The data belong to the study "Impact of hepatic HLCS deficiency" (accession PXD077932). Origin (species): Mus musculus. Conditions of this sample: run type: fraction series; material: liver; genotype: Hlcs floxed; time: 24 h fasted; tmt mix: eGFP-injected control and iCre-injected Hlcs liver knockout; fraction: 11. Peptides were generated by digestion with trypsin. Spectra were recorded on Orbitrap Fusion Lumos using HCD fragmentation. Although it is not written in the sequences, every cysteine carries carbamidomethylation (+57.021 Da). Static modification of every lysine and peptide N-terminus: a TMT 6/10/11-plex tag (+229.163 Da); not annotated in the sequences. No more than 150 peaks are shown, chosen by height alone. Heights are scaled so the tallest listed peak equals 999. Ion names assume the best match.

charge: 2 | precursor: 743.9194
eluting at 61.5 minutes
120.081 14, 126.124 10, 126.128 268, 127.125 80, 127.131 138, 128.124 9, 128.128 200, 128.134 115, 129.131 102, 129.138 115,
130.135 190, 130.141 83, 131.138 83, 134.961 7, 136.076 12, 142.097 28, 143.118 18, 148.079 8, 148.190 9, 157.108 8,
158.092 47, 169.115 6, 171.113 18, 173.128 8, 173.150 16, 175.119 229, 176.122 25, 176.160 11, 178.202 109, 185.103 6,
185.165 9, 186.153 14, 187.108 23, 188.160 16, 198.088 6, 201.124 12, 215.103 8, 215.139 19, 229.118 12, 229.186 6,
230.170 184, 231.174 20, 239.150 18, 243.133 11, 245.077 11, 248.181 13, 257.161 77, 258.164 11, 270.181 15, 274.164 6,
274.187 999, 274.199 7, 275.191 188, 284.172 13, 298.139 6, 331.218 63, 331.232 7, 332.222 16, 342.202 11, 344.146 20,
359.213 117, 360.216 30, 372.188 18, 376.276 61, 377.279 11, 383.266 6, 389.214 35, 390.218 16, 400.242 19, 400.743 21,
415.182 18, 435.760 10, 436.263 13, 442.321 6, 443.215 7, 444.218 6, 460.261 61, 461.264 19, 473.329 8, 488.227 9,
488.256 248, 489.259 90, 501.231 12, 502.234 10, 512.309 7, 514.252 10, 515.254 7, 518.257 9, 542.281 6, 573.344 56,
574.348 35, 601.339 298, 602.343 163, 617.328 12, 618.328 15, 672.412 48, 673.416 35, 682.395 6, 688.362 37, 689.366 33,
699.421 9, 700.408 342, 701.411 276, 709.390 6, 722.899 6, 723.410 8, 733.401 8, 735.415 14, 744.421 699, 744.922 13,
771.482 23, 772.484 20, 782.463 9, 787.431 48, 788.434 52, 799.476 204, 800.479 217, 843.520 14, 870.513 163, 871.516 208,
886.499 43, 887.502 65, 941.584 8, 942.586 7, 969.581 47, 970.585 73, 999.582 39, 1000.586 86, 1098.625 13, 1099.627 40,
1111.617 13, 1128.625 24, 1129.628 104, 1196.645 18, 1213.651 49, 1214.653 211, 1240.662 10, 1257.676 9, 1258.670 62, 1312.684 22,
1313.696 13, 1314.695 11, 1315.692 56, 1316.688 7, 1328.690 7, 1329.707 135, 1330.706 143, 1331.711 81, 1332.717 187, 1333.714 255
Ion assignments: 126.124: tag reporter, 126.128: tag reporter, 127.125: tag reporter, 127.131: tag reporter, 128.124: tag reporter, 128.128: tag reporter, 128.134: tag reporter, 129.131: tag reporter, 129.138: tag reporter, 130.135: tag reporter, 130.141: tag reporter, 131.138: tag reporter, 143.118: VA-28 internal, 157.108: y1-18, 158.092: y1-17, 171.113: VA internal, 175.119: y1, 176.122: y1 isotope, 187.108: DV-28 internal, 201.124: VE-28 internal, 215.103: DV internal, 215.139: EL-28 internal, 229.118: VE internal, 230.170: whole tag, 231.174: whole tag isotope, 243.133: EL internal, 245.077: ED internal, 257.161: y2-17, 258.164: y2-17 isotope, 270.181: VVA internal, 274.187: y2, 275.191: y2 isotope, 331.218: a1, 332.222: a1 isotope, 342.202: ELV internal, 344.146: VED internal, 359.213: b1, 360.216: b1 isotope, 372.188: y3-17, 383.266: LVVA internal, 389.214: y3, 390.218: y3 isotope, 415.182: AVED internal, 443.215: VEDV internal, 460.261: a2, 461.264: a2 isotope, 488.256: b2, 489.259: b2 isotope, 501.231: y4-17, 518.257: y4, 573.344: a3, 574.348: a3 isotope, 601.339: b3, 602.343: b3 isotope, 617.328: y5, 672.412: a4, 673.416: a4 isotope, 682.395: b4-18, 688.362: y6, 689.366: y6 isotope, 700.408: b4, 701.411: b4 isotope, 771.482: a5, 772.484: a5 isotope, 787.431: y7, 799.476: b5, 870.513: b6, 886.499: y8, 941.584: a7, 942.586: a7 isotope, 969.581: b7, 999.582: y9, 1098.625: b8, 1128.625: y10, 1213.651: b9
Best candidate: EELVVAVEDVR, probability 99%
Modifications: only the fixed ones; Mass error: +0.1 ppm; Backbone bonds with an ion: 10 of 10; Protein's organism: Mus musculus